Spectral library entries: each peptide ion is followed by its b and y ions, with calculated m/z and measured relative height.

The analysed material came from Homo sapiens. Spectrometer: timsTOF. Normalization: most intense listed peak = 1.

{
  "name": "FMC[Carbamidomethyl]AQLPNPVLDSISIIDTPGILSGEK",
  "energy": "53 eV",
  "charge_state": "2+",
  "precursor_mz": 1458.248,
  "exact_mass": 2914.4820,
  "peaks": {"420.209": [1.000, "y(4)"],"533.293": [0.458, "y(5)"],"638.242": [0.792, "b(5)"],"703.398": [0.958, "y(7)"],"751.327": [0.917, "b(6)"],"800.451": [0.944, "y(8)"],"848.379": [0.681, "b(7)"],"901.499": [0.514, "y(9)"],"962.422": [0.792, "b(8)"],"1016.526": [0.708, "y(10)"],"1129.610": [0.819, "y(11)"],"1271.628": [0.653, "b(11)"],"1329.726": [0.653, "y(13)"],"1442.810": [0.750, "y(14)"]}
}

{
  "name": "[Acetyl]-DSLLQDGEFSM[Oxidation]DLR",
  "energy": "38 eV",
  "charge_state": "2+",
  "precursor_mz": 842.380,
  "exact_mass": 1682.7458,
  "peaks": {"245.077": [0.232, "b(2)"],"288.203": [0.183, "y(2)"],"358.161": [1.000, "b(3)"],"403.230": [0.076, "y(3)"],"471.245": [0.402, "b(4)"],"550.265": [0.175, "y(4)"],"599.304": [0.124, "b(5)"],"637.297": [0.151, "y(5)"],"714.330": [0.070, "b(6)"],"771.352": [0.102, "b(7)"],"784.366": [0.278, "y(6)"],"900.395": [0.129, "b(8)"],"913.408": [0.334, "y(7)"],"970.430": [0.267, "y(8)"],"1047.463": [0.226, "b(9)"],"1085.457": [0.151, "y(9)"],"1134.495": [0.143, "b(10)"],"1213.515": [0.210, "y(10)"],"1326.599": [0.251, "y(11)"],"1439.683": [0.094, "y(12)"]}
}

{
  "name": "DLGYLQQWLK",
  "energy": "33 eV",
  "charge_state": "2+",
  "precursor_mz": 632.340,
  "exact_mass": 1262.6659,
  "peaks": {"229.118": [0.165, "b(2)"],"260.197": [0.368, "y(2)"],"286.140": [0.221, "b(3)"],"446.276": [0.307, "y(3)"],"449.203": [0.229, "b(4)"],"562.287": [0.187, "b(5)"],"574.335": [0.411, "y(4)"],"690.346": [0.229, "b(6)"],"702.393": [0.854, "y(5)"],"815.477": [0.811, "y(6)"],"818.404": [0.144, "b(7)"],"978.541": [0.317, "y(7)"],"1004.484": [0.123, "b(8)"],"1035.562": [1.000, "y(8)"],"1117.568": [0.144, "b(9)"]}
}

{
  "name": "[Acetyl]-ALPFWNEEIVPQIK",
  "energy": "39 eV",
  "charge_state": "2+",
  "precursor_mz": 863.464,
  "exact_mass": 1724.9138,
  "peaks": {"227.139": [0.243, "b(2)"],"324.192": [0.186, "b(3)"],"388.255": [0.113, "y(3)"],"471.260": [0.179, "b(4)"],"485.308": [1.000, "y(4)"],"584.377": [0.374, "y(5)"],"657.340": [0.188, "b(5)"],"697.461": [0.145, "y(6)"],"771.382": [0.167, "b(6)"],"826.503": [0.115, "y(7)"],"900.425": [0.161, "b(7)"],"955.546": [0.226, "y(8)"],"1029.468": [0.154, "b(8)"],"1069.589": [0.193, "y(9)"],"1142.552": [0.150, "b(9)"],"1241.620": [0.161, "b(10)"],"1255.668": [0.075, "y(10)"],"1402.737": [0.116, "y(11)"],"1499.789": [0.106, "y(12)"]}
}

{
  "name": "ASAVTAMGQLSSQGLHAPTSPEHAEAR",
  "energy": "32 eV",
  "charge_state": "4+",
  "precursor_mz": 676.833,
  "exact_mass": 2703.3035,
  "peaks": {"230.114": [0.293, "b(3)"],"246.156": [0.750, "y(2)"],"292.151": [0.391, "y(5)++"],"329.182": [0.255, "b(4)"],"430.230": [0.755, "b(5)"],"446.236": [0.408, "y(4)"],"499.239": [0.353, "y(9)++"],"501.267": [0.228, "b(6)"],"547.765": [0.511, "y(10)++"],"583.283": [0.315, "y(11)++"],"583.295": [0.543, "y(5)"],"632.307": [0.549, "b(7)"],"712.337": [0.527, "y(6)"],"736.866": [0.478, "y(14)++"],"805.901": [0.565, "b(17)++"],"809.390": [0.277, "y(7)"],"817.387": [0.304, "b(9)"],"844.411": [0.631, "y(16)++"],"887.927": [0.375, "y(17)++"],"930.471": [0.245, "b(10)"],"944.469": [0.728, "y(18)++"],"997.470": [0.500, "y(9)"],"1008.498": [0.467, "y(19)++"],"1037.009": [1.000, "y(20)++"],"1094.522": [0.169, "y(10)"],"1102.529": [0.543, "y(21)++"],"1165.563": [0.435, "b(24)++"],"1188.572": [0.631, "y(23)++"]}
}

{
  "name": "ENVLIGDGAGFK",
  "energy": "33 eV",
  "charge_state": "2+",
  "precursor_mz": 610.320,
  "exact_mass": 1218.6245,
  "peaks": {"294.181": [0.264, "y(2)"],"343.161": [0.777, "b(3)"],"456.245": [0.471, "b(4)"],"479.261": [0.238, "y(5)"],"569.329": [0.829, "b(5)"],"594.288": [0.357, "y(6)"],"651.310": [0.694, "y(7)"],"764.394": [0.627, "y(8)"],"877.478": [1.000, "y(9)"],"976.546": [0.357, "y(10)"]}
}

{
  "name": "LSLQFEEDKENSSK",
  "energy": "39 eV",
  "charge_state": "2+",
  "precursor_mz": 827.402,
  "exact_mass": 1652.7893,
  "peaks": {"314.207": [1.000, "b(3)"],"435.220": [0.793, "y(4)"],"442.266": [0.218, "b(4)"],"564.262": [0.581, "y(5)"],"589.334": [0.293, "b(5)"],"692.357": [0.828, "y(6)"],"718.377": [0.213, "b(6)"],"807.384": [0.178, "y(7)"],"936.427": [0.155, "y(8)"],"1065.469": [0.305, "y(9)"],"1212.538": [0.517, "y(10)"],"1333.627": [0.644, "b(11)"],"1340.596": [0.253, "y(11)"],"1507.691": [0.247, "b(13)"]}
}

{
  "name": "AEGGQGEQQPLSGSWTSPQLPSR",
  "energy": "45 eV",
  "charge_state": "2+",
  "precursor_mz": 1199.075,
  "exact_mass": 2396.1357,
  "peaks": {"359.204": [0.819, "y(3)"],"472.288": [0.527, "y(4)"],"629.253": [0.905, "b(7)"],"697.399": [0.575, "y(6)"],"757.311": [0.260, "b(8)"],"784.431": [0.173, "y(7)"],"885.370": [1.000, "b(9)"],"885.479": [0.441, "y(8)"],"1182.539": [0.394, "b(12)"],"1215.612": [0.268, "y(11)"],"1512.781": [0.260, "y(14)"]}
}

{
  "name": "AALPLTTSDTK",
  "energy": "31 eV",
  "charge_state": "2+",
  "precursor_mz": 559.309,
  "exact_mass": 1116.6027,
  "peaks": {"248.160": [0.207, "y(2)"],"256.166": [0.240, "b(3)"],"353.218": [0.147, "b(4)"],"363.187": [0.316, "y(3)"],"450.219": [0.278, "y(4)"],"466.302": [0.136, "b(5)"],"551.267": [0.319, "y(5)"],"567.350": [0.098, "b(6)"],"652.315": [0.638, "y(6)"],"668.398": [0.125, "b(7)"],"755.430": [0.074, "b(8)"],"765.399": [0.583, "y(7)"],"862.452": [1.000, "y(8)"],"971.504": [0.109, "b(10)"],"975.536": [0.158, "y(9)"]}
}

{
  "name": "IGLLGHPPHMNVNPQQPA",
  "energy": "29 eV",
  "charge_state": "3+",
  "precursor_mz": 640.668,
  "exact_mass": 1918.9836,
  "peaks": {"540.278": [0.257, "y(5)"],"584.308": [0.535, "b(11)++"],"591.361": [0.513, "b(6)"],"633.842": [0.376, "b(12)++"],"690.864": [0.496, "b(13)++"],"739.390": [0.730, "b(14)++"],"803.420": [0.571, "b(15)++"],"867.432": [0.323, "y(8)"],"867.449": [1.000, "b(16)++"],"922.526": [0.261, "b(9)"],"998.472": [0.239, "y(9)"],"1380.720": [0.133, "b(13)"]}
}

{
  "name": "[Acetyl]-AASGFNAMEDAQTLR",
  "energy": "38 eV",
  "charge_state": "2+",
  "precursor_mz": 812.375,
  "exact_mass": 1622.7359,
  "peaks": {"272.124": [0.402, "b(3)"],"288.203": [0.337, "y(2)"],"329.146": [0.271, "b(4)"],"389.251": [0.548, "y(3)"],"476.214": [0.392, "b(5)"],"517.309": [0.482, "y(4)"],"588.346": [0.397, "y(5)"],"590.257": [0.779, "b(6)"],"661.294": [1.000, "b(7)"],"703.373": [0.367, "y(6)"],"792.334": [0.281, "b(8)"],"832.416": [0.673, "y(7)"],"921.377": [0.231, "b(9)"],"963.456": [0.578, "y(8)"],"1034.494": [0.919, "y(9)"],"1148.536": [0.502, "y(10)"],"1295.605": [0.492, "y(11)"],"1336.547": [0.251, "b(13)"],"1352.626": [0.216, "y(12)"],"1439.658": [0.251, "y(13)"]}
}